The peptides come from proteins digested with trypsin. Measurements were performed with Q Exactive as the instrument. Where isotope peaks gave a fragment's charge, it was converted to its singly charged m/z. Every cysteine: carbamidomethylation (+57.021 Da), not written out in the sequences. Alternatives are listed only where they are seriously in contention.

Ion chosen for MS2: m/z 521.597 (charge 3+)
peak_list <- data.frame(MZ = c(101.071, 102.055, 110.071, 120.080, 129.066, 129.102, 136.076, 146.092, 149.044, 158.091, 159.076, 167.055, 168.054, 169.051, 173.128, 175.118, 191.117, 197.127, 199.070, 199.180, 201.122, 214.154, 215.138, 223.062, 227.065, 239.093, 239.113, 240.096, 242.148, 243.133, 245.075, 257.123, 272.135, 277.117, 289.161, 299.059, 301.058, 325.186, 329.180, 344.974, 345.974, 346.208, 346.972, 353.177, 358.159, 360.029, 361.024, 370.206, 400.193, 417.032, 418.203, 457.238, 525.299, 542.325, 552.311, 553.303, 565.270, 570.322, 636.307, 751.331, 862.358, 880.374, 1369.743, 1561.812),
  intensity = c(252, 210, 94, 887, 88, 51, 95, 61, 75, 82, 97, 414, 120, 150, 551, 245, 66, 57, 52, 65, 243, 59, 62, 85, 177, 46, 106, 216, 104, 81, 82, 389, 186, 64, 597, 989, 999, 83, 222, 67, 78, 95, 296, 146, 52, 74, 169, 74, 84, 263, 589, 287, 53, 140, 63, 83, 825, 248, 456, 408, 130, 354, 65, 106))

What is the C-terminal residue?
Arginine [R].

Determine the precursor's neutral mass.
1561.769 Da, which is the difference m/z − 1.00728 multiplied by 3.

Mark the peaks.
* 175.118 = y1 +R
* 289.161 = y2 +N
* 418.203 = y3 +E
* 565.270 = y4 +F
* 636.307 = y5 +A
* 751.331 = y6 +D
* 880.374 = y7 +E
* 201.122 = b2 +SL
* 329.180 = b3 +Q
* 457.238 = b4 +Q
* 570.322 = b5 +I
* 158.091 = y1-NH3
* 272.135 = y2-NH3
* 400.193 = y3-H2O
* 862.358 = y7-H2O
* 552.311 = b5-H2O
* 173.128 = a2
* 542.325 = a5
* 214.154 = LQ-CO internal
* 215.138 = IE-CO internal
* 227.065 = ED-H2O internal
* 242.148 = LQ internal
* 243.133 = IE internal
* 245.075 = ED internal
* 257.123 = QQ internal
* 277.117 = FE internal
* 358.159 = IED internal
* 370.206 = LQQ internal
* 101.071 = imm Q
* 102.055 = imm E
* 120.080 = imm F

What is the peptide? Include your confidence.
SLQQIIEDAFENR
Certainty: high